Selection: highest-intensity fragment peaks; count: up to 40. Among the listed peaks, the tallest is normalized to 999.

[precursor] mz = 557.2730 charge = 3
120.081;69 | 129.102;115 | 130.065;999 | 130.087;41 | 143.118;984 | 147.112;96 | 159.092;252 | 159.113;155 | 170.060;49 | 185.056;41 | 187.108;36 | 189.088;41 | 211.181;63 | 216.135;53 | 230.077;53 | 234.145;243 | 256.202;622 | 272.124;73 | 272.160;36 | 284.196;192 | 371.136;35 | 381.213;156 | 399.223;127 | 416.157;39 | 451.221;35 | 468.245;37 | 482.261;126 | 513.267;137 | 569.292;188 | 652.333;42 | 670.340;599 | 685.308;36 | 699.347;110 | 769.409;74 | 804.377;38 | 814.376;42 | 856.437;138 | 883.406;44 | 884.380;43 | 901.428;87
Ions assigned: 143.118 (a1) | 256.202 (a2) | 670.340 (y6) | 159.092 (Imm-W) | 234.145 (y2) | 284.196 (b2) | 569.292 (y5) | 381.213 (y3) | 159.113 (internal-SV-CO) | 856.437 (y8) | 513.267 (b4) | 399.223 (b3) | 482.261 (y4) | 129.102 (y1-H2O) | 699.347 (b5) | 147.112 (y1) | 769.409 (y7) | 120.081 (Imm-F) | 216.135 (y2-H2O) | 230.077 (internal-DN) | 884.380 (b7-NH3) | 652.333 (y6-H2O) | 814.376 (b6) | 189.088 (internal-TS) | 130.087 (y1-NH3) | 416.157 (internal-DNW) | 187.108 (internal-SV)
What it could be:
  [+57.0215]-LLDNWDSVTSTFSK 0.75
  none of these 0.25
Observed mass: 1668.797 Da

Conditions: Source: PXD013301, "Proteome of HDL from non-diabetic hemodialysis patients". Sample: Homo sapiens. Conditions of this sample: material: HDL from plasma; clinical group: hemodialysis, non-diabetic. The digestion used trypsin. Measured on Q Exactive.